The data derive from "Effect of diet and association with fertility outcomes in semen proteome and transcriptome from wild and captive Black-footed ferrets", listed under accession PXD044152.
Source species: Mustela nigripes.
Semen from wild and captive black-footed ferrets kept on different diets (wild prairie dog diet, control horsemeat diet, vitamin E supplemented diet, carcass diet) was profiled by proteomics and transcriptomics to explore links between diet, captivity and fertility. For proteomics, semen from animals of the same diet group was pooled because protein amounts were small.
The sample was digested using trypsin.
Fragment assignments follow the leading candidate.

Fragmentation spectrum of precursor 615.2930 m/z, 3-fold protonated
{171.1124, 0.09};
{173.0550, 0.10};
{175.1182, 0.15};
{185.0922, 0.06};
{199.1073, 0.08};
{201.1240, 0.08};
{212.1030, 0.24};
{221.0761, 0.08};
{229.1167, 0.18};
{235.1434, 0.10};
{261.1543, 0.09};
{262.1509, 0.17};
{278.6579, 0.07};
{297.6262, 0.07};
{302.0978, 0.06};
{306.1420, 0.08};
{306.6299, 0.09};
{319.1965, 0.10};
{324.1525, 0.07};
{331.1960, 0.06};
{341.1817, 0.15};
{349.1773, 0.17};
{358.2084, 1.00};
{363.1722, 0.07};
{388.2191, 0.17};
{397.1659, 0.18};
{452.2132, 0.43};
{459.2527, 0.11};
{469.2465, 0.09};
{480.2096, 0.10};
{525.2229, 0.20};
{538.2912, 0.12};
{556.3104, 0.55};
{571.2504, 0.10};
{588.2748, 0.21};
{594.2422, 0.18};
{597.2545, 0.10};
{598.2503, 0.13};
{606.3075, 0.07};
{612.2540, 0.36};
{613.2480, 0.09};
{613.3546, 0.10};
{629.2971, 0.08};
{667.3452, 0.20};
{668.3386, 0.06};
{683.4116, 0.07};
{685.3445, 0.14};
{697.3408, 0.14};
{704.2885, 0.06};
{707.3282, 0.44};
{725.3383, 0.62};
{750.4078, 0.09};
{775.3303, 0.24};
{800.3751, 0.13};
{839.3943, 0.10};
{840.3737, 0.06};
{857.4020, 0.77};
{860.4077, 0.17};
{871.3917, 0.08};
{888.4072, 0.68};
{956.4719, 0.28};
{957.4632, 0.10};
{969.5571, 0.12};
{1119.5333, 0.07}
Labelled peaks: [(261.1543, "y2 +NK"), (358.2084, "y3 +P"), (459.2527, "y4 +T"), (556.3104, "y5 +P"), (278.6579, "y5²⁺"), (685.3445, "y6 +E"), (800.3751, "y7 +D"), (857.4020, "y8 +G"), (956.4719, "y9 +V"), (1119.5333, "y10 +Y"), (397.1659, "b3 +C(cam)VH"), (525.2229, "b4 +Q"), (612.2540, "b5 +S"), (306.6299, "b5²⁺"), (725.3383, "b6 +L"), (363.1722, "b6²⁺"), (888.4072, "b7 +Y"), (341.1817, "y3-NH3"), (538.2912, "y5-H2O"), (667.3452, "y6-H2O"), (839.3943, "y8-H2O"), (840.3737, "y8-NH3"), (594.2422, "b5-H2O"), (297.6262, "b5-H2O²⁺"), (707.3282, "b6-H2O"), (871.3917, "b7-NH3"), (571.2504, "b10-H2O²⁺"), (697.3408, "a6"), (860.4077, "a7"), (171.1124, "int(PT-CO)"), (173.0550, "int(GD)"), (199.1073, "int(PT)"), (201.1240, "int(SL)"), (212.1030, "int(PN)"), (302.0978, "int(GDE)")]
Sequence: C(cam)VHQSLYVGDEPTPNK
Chance of being right: 99%
Other possibilities: none
Chemical formula: C79H122N22O27S
Protein match: A-kinase anchor protein 3 isoform X1 (AKAP3, A0A8U0NL32)
Location: 164-179
Order taken from the database: C1-H3, N15-K16